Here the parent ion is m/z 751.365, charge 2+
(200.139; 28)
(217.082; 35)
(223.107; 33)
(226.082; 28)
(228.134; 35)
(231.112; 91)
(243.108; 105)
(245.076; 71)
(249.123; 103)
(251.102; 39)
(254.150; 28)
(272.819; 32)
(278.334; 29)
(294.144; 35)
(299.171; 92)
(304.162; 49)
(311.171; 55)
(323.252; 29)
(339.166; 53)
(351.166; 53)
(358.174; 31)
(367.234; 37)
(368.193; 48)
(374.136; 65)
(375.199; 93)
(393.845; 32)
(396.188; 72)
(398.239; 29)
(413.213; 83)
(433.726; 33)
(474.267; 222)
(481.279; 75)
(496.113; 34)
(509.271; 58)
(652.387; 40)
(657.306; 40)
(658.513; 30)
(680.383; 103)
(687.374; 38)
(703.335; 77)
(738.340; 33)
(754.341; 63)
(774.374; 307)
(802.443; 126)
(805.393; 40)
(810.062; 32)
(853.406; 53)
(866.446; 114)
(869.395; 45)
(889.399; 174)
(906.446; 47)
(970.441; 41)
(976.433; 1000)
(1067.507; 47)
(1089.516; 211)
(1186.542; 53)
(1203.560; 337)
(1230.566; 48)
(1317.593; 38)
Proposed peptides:
  GLQNISDANDVAER, 0.99
Modifications: none
Molecular formula: C60H100N20O25
Calculated mass: 1500.7168 Da
Share of listed intensity explained: 60%
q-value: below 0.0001
From protein: Small ribosomal subunit protein uS5 (rpsE, Q8KAI8)
Position in protein: 148-161
Protein's organism: Chlorobaculum tepidum
Order not fixed by the main ion series: G1-Q3, N9-D10, E13-R14
Peak labels: 976.433 [y9], 1203.560 [y11], 774.374 [y7], 474.267 [y4], 1089.516 [y10], 889.399 [y8], 243.108 [int(QN)], 375.199 [y3], 299.171 [b3], 413.213 [b4], 703.335 [y6], 396.188 [b4-NH3], 509.271 [b5-NH3], 1186.542 [y11-NH3], 304.162 [y2], 657.306 [y12-H2O++], 228.134 [int(NI)], 358.174 [y3-NH3], 200.139 [int(NI-CO)]

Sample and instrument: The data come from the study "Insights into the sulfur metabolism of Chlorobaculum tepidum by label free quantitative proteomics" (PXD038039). Biological source: Chlorobaculum tepidum TLS. Sample details: material: whole cell lysate; time: 40 hours post incubation. The proteins underwent trypsin digestion. Fragmentation = HCD.